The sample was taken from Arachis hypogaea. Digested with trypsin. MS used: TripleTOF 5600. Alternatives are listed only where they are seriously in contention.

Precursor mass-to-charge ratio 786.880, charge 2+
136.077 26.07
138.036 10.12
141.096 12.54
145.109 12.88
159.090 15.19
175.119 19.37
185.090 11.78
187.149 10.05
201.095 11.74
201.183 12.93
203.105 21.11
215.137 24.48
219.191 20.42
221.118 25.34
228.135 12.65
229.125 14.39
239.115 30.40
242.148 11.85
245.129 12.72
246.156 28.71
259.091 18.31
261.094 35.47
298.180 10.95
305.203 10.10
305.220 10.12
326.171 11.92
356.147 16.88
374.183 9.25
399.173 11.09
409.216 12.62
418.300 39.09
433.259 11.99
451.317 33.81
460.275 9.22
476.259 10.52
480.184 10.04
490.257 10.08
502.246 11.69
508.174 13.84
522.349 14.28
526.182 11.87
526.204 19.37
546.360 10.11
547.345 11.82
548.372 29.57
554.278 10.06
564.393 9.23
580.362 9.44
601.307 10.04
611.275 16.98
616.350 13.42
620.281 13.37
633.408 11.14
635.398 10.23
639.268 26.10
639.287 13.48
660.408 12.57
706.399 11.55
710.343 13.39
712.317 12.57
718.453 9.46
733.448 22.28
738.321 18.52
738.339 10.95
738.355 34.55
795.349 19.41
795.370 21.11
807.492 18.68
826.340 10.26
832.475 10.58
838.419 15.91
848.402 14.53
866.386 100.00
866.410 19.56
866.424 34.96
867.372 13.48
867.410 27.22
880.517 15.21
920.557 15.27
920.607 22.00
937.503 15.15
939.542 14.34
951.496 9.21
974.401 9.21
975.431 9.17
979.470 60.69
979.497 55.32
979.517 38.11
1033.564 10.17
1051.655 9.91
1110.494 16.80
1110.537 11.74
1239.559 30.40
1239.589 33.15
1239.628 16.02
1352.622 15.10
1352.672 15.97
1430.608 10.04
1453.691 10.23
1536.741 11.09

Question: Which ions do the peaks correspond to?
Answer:
y2-H2O	203.105
b2	239.115
b5-H2O	508.174
b5	526.182
b12-H2O++	611.275
b12++	620.281
b6	639.268
a7	710.343
b7	738.339
b8	795.370
b9-H2O	848.402
b9	866.410
a10	951.496
b10	979.497
b11	1110.537
b12	1239.559
b13	1352.672
b14	1453.691

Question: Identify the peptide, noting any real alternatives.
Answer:
* THDGDIVGAIMELTT (99%)